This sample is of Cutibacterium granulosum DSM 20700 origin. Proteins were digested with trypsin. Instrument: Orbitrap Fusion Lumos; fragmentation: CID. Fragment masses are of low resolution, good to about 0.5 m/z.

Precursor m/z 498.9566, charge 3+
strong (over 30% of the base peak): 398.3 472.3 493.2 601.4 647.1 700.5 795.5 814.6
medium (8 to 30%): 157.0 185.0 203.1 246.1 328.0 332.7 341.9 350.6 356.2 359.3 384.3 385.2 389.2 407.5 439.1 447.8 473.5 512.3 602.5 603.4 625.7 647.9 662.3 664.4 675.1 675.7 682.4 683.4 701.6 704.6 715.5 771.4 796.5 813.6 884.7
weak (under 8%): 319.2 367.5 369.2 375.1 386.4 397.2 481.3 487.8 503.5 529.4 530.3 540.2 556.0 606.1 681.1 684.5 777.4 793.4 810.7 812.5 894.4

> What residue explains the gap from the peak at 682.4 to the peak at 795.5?
The separation is 113.1, consistent with leucine or isoleucine (L/I) at residue mass 113.1.

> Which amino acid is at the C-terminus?
It is lysine (K).

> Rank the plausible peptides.
* SDSLHAAIVEIIVK - 0.99

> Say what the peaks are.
{"246.1": "y2", "359.3": "y3", "472.3": "y4", "601.4": "y5", "700.5": "y6", "813.6": "y7", "407.5": "y7²⁺", "884.7": "y8", "647.1": "y12²⁺", "704.6": "y13²⁺", "203.1": "b2", "540.2": "b5", "682.4": "b7", "341.9": "b7²⁺", "795.5": "b8", "398.3": "b8²⁺", "894.4": "b9", "447.8": "b9²⁺", "512.3": "b10²⁺", "625.7": "b12²⁺", "675.1": "b13²⁺", "185.0": "b2-H2O", "332.7": "b7-H2O²⁺", "777.4": "b8-H2O", "493.2": "parent-H2O³⁺", "473.5": "y4 iso1", "602.5": "y5 iso1", "701.6": "y6 iso1", "796.5": "b8 iso1"}

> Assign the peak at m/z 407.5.
You are looking at y7²⁺ at m/z 407.5, which corresponds to the last 7 residues (IVEIIVK), charge 2+.

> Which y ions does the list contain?
y2, y3, y4, y5, y6, y7, y8, y12 and y13.

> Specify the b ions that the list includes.
b2, b5, b7, b8, b9, b10, b12 and b13.